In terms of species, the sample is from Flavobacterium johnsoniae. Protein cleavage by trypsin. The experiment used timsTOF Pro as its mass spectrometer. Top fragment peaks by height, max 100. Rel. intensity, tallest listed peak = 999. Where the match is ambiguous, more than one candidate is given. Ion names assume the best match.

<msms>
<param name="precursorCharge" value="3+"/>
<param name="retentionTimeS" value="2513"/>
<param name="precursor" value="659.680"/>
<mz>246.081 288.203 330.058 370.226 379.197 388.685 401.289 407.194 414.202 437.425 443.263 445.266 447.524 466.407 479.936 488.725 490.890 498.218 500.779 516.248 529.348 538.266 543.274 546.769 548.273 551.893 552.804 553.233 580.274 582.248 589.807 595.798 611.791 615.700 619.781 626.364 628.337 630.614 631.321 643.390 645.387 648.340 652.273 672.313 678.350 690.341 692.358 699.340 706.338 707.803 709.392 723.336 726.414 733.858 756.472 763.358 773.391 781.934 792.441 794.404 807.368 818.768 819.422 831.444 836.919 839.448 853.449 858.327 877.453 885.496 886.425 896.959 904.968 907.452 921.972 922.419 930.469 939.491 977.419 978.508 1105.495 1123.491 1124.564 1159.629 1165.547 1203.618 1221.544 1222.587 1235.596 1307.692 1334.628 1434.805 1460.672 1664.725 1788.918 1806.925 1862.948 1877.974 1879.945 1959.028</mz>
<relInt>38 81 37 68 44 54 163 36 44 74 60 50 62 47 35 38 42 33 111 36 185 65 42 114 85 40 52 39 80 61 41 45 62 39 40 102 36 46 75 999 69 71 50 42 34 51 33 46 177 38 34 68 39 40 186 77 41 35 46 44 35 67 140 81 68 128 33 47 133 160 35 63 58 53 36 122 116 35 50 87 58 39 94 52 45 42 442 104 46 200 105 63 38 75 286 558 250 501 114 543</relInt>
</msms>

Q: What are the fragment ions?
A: {"288.203": "y2", "370.226": "y6-NH3(2+)", "401.289": "y3", "407.194": "internal DKY", "443.263": "y7(2+)", "500.779": "y8(2+)", "529.348": "y4", "543.274": "b5", "546.769": "b10(2+)", "626.364": "y5-NH3", "643.390": "y5", "678.350": "a6", "706.338": "b6", "756.472": "y6", "781.934": "y13(2+)", "819.422": "b7", "836.919": "b15-NH3(2+)", "839.448": "y14(2+)", "930.469": "y16-H2O(2+)", "939.491": "y16(2+)", "1221.544": "b11", "1334.628": "b12", "1788.918": "y15-H2O", "1806.925": "y15", "1877.974": "y16"}

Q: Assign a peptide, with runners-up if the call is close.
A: VAEDKYLGTDELNQILR, probability 0.99

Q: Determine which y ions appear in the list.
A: y2, y3, y4, y5, y6, y7, y8, y13, y14, y15 and y16.